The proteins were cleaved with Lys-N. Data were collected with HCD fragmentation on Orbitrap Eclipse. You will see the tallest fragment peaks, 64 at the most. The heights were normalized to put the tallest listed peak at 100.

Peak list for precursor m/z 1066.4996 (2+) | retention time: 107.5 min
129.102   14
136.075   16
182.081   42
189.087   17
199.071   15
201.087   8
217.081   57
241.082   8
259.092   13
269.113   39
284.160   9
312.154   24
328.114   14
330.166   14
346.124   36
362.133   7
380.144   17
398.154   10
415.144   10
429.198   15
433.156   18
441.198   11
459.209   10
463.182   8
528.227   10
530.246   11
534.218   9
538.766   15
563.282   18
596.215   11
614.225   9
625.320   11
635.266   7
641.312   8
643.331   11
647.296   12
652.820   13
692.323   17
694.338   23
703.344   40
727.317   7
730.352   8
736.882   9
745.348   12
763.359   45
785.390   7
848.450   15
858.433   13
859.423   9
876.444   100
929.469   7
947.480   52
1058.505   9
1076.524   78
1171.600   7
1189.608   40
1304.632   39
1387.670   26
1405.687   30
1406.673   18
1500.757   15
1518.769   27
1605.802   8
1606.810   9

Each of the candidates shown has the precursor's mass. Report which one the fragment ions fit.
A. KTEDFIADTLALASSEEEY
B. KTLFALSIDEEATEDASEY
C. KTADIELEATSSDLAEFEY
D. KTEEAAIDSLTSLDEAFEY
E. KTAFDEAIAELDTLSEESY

Result: E, KTAFDEAIAELDTLSEESY. b and y ions with a match: 1 for A, 2 for B, 1 for C, 2 for D and 19 for E.

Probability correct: 99%
Interpreted peaks:
136.075: immonium Y
182.081: y(1)
189.087: internal DT-CO
199.071: internal DT-H2O
201.087: internal EA
217.081: internal DT
241.082: internal EE-H2O
259.092: internal EE
269.113: y(2)
284.160: b(3)-NH3
312.154: internal LDT-H2O
328.114: internal SEE-H2O
330.166: internal LDT
346.124: internal SEE
380.144: y(3)-H2O
398.154: y(3)
429.198: internal DEAI
433.156: internal SEES
459.209: internal ELDT
463.182: internal AFDE
538.766: b(10)^2+
563.282: b(5)
596.215: y(5)-H2O
614.225: y(5)
652.820: b(12)^2+
692.323: b(6)
694.338: b(13)-H2O^2+
703.344: b(13)^2+
727.317: y(6)
745.348: b(7)-H2O
763.359: b(7)
848.450: a(8)
858.433: b(8)-H2O
859.423: b(8)-NH3
876.444: b(8)
929.469: b(9)-H2O
947.480: b(9)
1058.505: b(10)-H2O
1076.524: b(10)
1171.600: b(11)-H2O
1189.608: b(11)
1304.632: b(12)
1387.670: b(13)-H2O
1405.687: b(13)
1500.757: b(14)-H2O
1518.769: b(14)
1605.802: b(15)
1606.810: b(15) iso1